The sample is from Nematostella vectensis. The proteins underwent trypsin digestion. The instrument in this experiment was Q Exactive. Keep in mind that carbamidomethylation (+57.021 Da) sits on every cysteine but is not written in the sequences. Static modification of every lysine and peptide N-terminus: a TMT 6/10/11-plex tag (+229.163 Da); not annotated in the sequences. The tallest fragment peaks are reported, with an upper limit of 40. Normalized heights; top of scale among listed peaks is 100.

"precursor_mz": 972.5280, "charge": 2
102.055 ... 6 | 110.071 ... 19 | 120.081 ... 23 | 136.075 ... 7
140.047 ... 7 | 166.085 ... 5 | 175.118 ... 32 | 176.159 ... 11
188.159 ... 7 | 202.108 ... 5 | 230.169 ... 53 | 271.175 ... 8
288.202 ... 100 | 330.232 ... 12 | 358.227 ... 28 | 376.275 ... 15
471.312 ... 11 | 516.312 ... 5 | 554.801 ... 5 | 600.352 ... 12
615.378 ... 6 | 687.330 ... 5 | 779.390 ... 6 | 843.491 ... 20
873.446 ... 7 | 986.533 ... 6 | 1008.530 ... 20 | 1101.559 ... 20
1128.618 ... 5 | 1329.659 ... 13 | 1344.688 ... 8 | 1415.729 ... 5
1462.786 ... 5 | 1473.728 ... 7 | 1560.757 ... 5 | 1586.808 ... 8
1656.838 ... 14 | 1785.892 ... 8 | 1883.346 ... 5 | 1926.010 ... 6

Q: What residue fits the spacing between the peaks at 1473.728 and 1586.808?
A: The spacing of 113.080 matches leucine or isoleucine (L/I), whose residue mass is 113.084.

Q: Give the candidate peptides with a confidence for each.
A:
1. QLESEGIDVEVLN[+0.9840]LR (prob. 99%)

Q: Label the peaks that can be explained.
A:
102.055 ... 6 imm(E) | 110.071 ... 19 n/a | 120.081 ... 23 n/a | 136.075 ... 7 n/a
140.047 ... 7 n/a | 166.085 ... 5 n/a | 175.118 ... 32 y1 | 176.159 ... 11 n/a
188.159 ... 7 n/a | 202.108 ... 5 n/a | 230.169 ... 53 tag ion | 271.175 ... 8 y2-17
288.202 ... 100 y2 | 330.232 ... 12 a1 | 358.227 ... 28 b1 | 376.275 ... 15 n/a
471.312 ... 11 b2 | 516.312 ... 5 y4 | 554.801 ... 5 n/a | 600.352 ... 12 b3
615.378 ... 6 y5 | 687.330 ... 5 n/a | 779.390 ... 6 n/a | 843.491 ... 20 y7
873.446 ... 7 b6 | 986.533 ... 6 b7 | 1008.530 ... 20 n/a | 1101.559 ... 20 b8
1128.618 ... 5 y10 | 1329.659 ... 13 b10 | 1344.688 ... 8 y12 | 1415.729 ... 5 n/a
1462.786 ... 5 n/a | 1473.728 ... 7 y13 | 1560.757 ... 5 n/a | 1586.808 ... 8 y14
1656.838 ... 14 b13 | 1785.892 ... 8 n/a | 1883.346 ... 5 n/a | 1926.010 ... 6 n/a

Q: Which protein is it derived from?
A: Pyruvate dehydrogenase E1 component subunit beta (NEMVEDRAFT_v1g236978, A7S6S9), residues 259 to 273.

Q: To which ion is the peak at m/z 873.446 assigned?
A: Peak at m/z 873.446, assigned b6: the first 6 residues (QLESEG), charge 1+.

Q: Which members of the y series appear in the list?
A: y1, y2, y4, y5, y7, y10, y12, y13 and y14.